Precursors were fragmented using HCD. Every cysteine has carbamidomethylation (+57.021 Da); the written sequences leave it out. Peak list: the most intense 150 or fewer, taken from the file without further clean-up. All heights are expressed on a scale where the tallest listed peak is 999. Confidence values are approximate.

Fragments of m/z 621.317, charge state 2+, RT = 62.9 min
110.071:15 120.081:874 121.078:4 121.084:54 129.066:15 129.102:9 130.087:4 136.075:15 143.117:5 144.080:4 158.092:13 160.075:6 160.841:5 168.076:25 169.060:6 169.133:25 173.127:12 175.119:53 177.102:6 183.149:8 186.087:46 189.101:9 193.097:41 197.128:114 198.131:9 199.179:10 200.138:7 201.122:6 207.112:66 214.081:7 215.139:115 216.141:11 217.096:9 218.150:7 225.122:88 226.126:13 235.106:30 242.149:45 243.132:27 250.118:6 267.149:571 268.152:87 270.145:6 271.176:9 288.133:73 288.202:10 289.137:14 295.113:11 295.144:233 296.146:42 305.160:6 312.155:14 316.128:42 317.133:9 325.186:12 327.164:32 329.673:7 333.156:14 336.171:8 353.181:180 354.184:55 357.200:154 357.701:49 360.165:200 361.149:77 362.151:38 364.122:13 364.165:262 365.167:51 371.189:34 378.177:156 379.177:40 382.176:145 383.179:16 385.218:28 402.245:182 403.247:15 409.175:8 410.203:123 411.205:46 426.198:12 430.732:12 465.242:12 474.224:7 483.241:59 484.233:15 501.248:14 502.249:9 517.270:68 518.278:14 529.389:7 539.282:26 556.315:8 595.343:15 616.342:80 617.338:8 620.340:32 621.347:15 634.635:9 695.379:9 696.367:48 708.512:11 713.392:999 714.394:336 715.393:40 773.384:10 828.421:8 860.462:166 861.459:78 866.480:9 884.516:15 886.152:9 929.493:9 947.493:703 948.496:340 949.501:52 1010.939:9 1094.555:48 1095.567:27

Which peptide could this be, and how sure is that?
1) FFSFPVDNLR - 99%

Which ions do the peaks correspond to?
Imm-F: 120.08
Imm-F M+1: 121.08
y1-NH3: 158.09
internal-PV-CO: 169.13
y1: 175.12
internal-PV: 197.13
internal-PV M+1: 198.13
internal-FS-CO: 207.11
internal-FS-H2O: 217.10
internal-FS: 235.11
a2: 267.15
a2 M+1: 268.15
y2-NH3: 271.18
y2: 288.20
b2: 295.14
b2 M+1: 296.15
internal-PVD: 312.16
y6^2: 357.20
y6^2 M+1: 357.70
b3-H2O: 364.17
b3-H2O M+1: 365.17
b3: 382.18
b3 M+1: 383.18
y3-NH3: 385.22
y3: 402.25
y3 M+1: 403.25
internal-PVDN: 426.20
y7^2: 430.73
y8-H2O^2: 465.24
y4: 517.27
y4 M+1: 518.28
internal-PVDNL: 539.28
y5: 616.34
y6-H2O: 695.38
y6-NH3: 696.37
y6: 713.39
y6 M+1: 714.39
y6 M+2: 715.39
y7: 860.46
y7 M+1: 861.46
y8: 947.49
y8 M+1: 948.50
y8 M+2: 949.50
y9: 1094.56
y9 M+1: 1095.57

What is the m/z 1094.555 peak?
The identity of the m/z 1094.555 peak is y9: the last 9 residues (FSFPVDNLR), charge 1+.

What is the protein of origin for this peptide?
Phosphoribosyl pyrophosphate synthase-associated protein 1 (PRPSAP1, Q14558), residues 143 to 152.

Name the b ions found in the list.
b2 and b3.

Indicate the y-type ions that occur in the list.
y1, y2, y3, y4, y5, y6, y7, y8 and y9.